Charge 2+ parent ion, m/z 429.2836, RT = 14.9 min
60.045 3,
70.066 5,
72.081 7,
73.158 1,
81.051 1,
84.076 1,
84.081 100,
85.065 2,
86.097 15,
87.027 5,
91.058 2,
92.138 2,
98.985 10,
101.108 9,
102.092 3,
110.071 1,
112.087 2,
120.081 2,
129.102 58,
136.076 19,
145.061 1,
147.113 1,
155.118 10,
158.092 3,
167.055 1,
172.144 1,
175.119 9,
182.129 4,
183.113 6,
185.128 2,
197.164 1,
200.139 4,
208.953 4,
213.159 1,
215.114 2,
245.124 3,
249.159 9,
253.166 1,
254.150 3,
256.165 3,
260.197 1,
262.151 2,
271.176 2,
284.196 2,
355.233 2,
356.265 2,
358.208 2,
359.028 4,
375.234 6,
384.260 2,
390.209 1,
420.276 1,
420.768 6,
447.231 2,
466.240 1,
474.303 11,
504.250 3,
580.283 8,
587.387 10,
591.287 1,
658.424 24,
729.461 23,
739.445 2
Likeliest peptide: KAALVLSR, probability 99%
Modifications: none
Theoretical neutral mass: 856.5494 Da
Mass error: +3.7 ppm
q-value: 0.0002
Source protein: Pantothenate synthetase (panC, C7GCJ0)
Protein's organism: Roseburia intestinalis
Stretches of unproven order: none
Peak identities: {"84.081": "imm K-NH3", "658.424": "y6", "729.461": "y7", "86.097": "imm L/I", "474.303": "y4", "587.387": "y5", "101.108": "a1", "175.119": "y1", "72.081": "imm V", "420.768": "precursor-NH3^2", "183.113": "b2-NH3", "375.234": "y3", "200.139": "b2", "182.129": "b2-H2O", "254.150": "b3-NH3", "245.124": "y2-NH3", "60.045": "imm S", "158.092": "y1-NH3", "256.165": "int AAL", "358.208": "y3-NH3", "284.196": "int ALV", "271.176": "b3", "262.151": "y2", "112.087": "imm R-NH3", "355.233": "int AALV", "384.260": "b4", "356.265": "a4", "253.166": "b3-H2O", "420.276": "precursor-H2O^2", "172.144": "a2"}

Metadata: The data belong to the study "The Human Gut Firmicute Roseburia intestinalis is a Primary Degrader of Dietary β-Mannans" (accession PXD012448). The sample under study is from Roseburia intestinalis L1-82. Sample conditions: strain: L1-82; genome: PRJNA30005; medium: YCFA with 0.5% acetylated galactoglucomannan; time: mid-exponential phase. Proteins were subjected to digestion with trypsin. For these measurements the instrument was Q Exactive and fragmentation was done by HCD.